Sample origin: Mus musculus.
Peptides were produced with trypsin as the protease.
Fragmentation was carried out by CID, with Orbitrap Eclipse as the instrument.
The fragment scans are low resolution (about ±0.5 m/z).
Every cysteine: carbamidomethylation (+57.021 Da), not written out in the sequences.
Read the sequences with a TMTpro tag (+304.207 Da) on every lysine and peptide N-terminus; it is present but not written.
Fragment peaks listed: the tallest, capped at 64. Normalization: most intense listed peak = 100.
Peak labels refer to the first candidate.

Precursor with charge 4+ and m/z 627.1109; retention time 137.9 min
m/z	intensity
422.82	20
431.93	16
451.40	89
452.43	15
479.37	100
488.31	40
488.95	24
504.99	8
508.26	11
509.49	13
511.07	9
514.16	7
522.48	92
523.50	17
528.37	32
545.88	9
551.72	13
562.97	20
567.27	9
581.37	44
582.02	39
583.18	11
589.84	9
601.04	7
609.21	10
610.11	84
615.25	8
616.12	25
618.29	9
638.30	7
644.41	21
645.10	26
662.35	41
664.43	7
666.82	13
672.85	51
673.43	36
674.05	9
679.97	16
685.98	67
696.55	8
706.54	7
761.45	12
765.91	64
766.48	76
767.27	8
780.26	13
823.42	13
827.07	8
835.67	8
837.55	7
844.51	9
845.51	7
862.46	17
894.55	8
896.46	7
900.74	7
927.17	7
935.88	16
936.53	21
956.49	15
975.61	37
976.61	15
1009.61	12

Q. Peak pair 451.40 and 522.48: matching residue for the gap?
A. The observed gap, 71.08, agrees with the residue mass of alanine (A), 71.04.

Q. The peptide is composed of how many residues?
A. The peptide has 18 residues.

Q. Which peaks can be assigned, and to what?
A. 451.40 = y1 +K, 522.48 = y2 +A, 706.54 = y4 +AI, 835.67 = y5 +E, 616.12 = y9++, 644.41 = y10++ +G, 672.85 = y11++ +G, 765.91 = y12++ +W, 761.45 = b4, 862.46 = b5 +T, 975.61 = b6 +L, 638.30 = b9++ +WGG, 900.74 = b14++, 844.51 = b5-H2O, 927.17 = b15-H2O++, 452.43 = y1 13C, 523.50 = y2 13C, 976.61 = b6 13C

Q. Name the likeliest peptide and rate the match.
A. DVLETLWGGPANLEAIAK
How sure: very strong

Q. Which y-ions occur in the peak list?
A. y1, y2, y4, y5, y9, y10, y11 and y12.

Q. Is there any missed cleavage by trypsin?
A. No missed cleavages.

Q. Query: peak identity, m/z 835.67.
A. That peak, m/z 835.67, is y5: the last 5 residues (EAIAK), charge 1+.